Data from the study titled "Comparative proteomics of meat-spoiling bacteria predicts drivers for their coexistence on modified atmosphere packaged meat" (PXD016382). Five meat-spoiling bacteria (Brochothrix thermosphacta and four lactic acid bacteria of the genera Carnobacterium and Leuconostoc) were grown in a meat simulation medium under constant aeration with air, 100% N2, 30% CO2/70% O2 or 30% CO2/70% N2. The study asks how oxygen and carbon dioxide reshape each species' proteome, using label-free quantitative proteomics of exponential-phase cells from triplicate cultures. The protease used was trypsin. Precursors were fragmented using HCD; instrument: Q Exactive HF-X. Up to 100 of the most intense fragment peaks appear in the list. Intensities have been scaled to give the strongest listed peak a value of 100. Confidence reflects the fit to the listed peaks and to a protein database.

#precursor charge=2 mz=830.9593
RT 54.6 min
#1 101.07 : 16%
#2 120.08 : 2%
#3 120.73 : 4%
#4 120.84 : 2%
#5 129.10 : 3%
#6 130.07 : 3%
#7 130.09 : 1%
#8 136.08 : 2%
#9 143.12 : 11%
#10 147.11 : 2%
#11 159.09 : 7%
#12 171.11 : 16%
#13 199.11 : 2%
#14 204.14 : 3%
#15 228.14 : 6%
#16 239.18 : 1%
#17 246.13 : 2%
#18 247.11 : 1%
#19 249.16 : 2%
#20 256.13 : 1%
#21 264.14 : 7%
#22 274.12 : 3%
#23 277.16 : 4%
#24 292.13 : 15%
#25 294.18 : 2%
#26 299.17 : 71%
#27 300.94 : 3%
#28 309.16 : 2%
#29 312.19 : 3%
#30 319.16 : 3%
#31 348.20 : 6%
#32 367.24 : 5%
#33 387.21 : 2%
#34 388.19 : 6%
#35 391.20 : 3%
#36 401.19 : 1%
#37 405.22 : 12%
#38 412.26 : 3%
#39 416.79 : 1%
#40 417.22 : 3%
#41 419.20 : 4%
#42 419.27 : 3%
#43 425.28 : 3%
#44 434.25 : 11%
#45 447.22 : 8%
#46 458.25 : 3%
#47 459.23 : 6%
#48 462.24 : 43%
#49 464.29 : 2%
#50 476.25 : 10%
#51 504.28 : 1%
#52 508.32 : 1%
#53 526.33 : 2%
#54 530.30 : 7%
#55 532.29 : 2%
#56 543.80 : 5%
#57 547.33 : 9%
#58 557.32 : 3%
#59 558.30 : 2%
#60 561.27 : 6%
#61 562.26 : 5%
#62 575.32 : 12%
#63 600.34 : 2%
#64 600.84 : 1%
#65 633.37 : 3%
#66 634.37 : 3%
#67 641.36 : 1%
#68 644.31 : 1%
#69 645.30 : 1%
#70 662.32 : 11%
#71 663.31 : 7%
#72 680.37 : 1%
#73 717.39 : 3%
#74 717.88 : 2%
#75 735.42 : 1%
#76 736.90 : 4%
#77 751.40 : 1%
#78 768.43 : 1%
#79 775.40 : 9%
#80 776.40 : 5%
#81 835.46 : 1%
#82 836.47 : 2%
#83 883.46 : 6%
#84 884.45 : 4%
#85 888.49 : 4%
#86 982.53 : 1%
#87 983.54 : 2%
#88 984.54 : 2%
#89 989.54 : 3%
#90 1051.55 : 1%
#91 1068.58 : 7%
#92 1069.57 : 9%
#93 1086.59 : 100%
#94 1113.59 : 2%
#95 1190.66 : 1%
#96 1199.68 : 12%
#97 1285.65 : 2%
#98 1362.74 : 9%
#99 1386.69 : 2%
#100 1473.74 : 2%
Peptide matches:
1) AVQYLPTLLTNGADGK	0.99
Elemental formula: C74H121N19O24
Calculated monoisotopic mass: 1659.8832 Da
Mass error: +12.6 ppm
Matched intensity: 72%
Bond coverage: 12 of 15
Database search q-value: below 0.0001
From protein: Gfo/Idh/MocA family oxidoreductase (KII88_08820, A0AB35G1F2)
Protein positions: 198-213
Protein's organism: Leuconostoc gelidum
Neutral mass: 1659.904 Da
Stretches of unproven order: A1-V2, N11-A13
Annotation: {"y1": 147.11, "y2": 204.14, "y3": 319.16, "y6": 561.27, "y7": 662.32, "y8": 775.40, "y9": 888.49, "y10": 989.54, "y11": 1086.59, "y11++": 543.80, "y12": 1199.68, "y12++": 600.34, "y13": 1362.74, "b2": 171.11, "b3": 299.17, "b4": 462.24, "b5": 575.32, "y1-H2O": 129.10, "y1-NH3": 130.09, "y7-H2O": 644.31, "y7-NH3": 645.30, "y11-H2O": 1068.58, "y11-NH3": 1069.57, "y14-H2O++": 736.90, "b5-H2O": 557.32, "b5-NH3": 558.30, "a2": 143.12, "a4": 434.25, "a5": 547.33, "internal-PT": 199.11, "internal-VQ": 228.14, "internal-YL-CO": 249.16, "internal-QY-CO": 264.14, "internal-YL": 277.16, "internal-QY": 292.13, "internal-LPT-H2O": 294.18, "internal-LPT": 312.19, "internal-VQY": 391.20, "internal-QYL": 405.22, "internal-LPTL": 425.28, "internal-VQYL": 504.28, "internal-PTLLT": 526.33, "Imm-Q": 101.07, "Imm-Y": 136.08}